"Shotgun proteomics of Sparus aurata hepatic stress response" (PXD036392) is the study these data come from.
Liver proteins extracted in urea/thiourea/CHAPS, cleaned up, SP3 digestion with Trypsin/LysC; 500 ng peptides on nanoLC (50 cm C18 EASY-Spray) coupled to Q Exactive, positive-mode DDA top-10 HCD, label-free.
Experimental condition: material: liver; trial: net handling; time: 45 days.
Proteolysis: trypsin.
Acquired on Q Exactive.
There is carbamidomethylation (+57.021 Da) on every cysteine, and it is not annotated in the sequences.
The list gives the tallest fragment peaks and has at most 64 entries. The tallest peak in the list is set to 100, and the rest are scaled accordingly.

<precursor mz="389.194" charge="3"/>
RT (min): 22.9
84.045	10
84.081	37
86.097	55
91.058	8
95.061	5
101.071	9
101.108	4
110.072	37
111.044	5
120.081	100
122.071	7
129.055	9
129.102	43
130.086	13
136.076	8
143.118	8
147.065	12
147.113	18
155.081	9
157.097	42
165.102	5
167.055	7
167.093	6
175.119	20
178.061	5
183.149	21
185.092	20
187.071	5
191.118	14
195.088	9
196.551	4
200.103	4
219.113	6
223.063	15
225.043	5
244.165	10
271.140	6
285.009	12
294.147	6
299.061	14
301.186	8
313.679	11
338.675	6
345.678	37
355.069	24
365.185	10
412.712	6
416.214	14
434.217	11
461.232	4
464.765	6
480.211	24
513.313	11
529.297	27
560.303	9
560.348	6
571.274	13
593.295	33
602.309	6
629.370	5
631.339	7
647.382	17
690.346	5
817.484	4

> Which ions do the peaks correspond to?
imm H = 110.07, imm F = 120.08, a2 = 167.09, y1 = 175.12, b2 = 195.09, y7++ = 412.71, y3 = 434.22, y4 = 571.27

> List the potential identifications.
1. GHFGPVHCVR (0.99)

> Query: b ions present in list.
b2.

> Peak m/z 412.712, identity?
m/z 412.712: y7++, the last 7 residues (GPVHCVR), charge 2+.